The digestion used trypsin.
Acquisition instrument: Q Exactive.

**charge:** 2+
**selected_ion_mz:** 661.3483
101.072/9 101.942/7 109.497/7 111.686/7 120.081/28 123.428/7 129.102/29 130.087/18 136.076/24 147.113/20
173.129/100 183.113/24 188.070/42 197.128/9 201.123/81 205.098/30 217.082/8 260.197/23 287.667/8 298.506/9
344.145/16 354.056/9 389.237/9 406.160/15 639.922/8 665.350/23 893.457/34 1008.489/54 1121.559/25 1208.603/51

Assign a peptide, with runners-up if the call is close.
LSLDDLFEQ[Deamidated]IK (high, 99%)

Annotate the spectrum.
147.113 y1; 260.197 y2; 389.237 y3; 665.350 y5; 893.457 y7; 1008.489 y8; 1121.559 y9; 1208.603 y10; 201.123 b2; 129.102 y1-18; 130.087 y1-17; 183.113 b2-18; 173.129 a2; 344.145 internal LDD; 406.160 internal FEQ[Deamidated]; 120.081 F immonium

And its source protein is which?
Translation initiation factor IF-2 (infB, P17889), residues 500 to 510.

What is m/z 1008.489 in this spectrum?
The ion at m/z 1008.489 is y8, corresponding to the last 8 residues (DDLFEQIK), charge 1+.